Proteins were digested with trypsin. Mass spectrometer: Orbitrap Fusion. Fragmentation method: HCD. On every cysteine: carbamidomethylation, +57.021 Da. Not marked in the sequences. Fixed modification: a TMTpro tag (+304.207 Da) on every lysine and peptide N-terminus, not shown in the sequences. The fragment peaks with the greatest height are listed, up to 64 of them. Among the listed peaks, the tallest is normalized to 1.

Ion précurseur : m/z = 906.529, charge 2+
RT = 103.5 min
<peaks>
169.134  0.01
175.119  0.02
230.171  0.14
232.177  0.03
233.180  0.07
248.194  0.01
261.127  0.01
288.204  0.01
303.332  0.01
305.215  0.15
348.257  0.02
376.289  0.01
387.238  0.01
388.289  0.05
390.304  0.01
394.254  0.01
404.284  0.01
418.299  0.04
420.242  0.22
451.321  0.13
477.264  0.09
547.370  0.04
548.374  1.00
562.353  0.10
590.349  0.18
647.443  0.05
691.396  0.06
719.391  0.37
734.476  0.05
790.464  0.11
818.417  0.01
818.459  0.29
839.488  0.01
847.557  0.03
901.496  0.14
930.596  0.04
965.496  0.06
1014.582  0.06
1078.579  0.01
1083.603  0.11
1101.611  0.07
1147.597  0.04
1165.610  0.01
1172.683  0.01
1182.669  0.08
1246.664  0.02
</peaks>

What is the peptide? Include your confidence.
DGLEVM(+15.99)LSVPK
Probability: 0.99

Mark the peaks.
261.127 internal M(+15.99)L | 305.215 cleaved tag | 420.242 b1 | 451.321 y1 | 477.264 b2 | 548.374 y2 | 562.353 a3 | 590.349 b3 | 647.443 y3 | 691.396 a4 | 719.391 b4 | 734.476 y4 | 790.464 a5 | 818.459 b5 | 847.557 y5 | 901.496 b6-64 | 930.596 y6-64 | 965.496 b6 | 1014.582 b7-64 | 1078.579 b7 | 1101.611 b8-64 | 1147.597 b8-18 | 1165.610 b8 | 1246.664 b9-18

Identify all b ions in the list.
b1, b2, b3, b4, b5, b6, b7 and b8.

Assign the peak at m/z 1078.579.
At m/z 1078.579 the ion is b7, which denotes the first 7 residues (DGLEVML), charge 1+.

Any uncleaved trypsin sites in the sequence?
No missed sites.

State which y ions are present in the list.
y1, y2, y3, y4 and y5.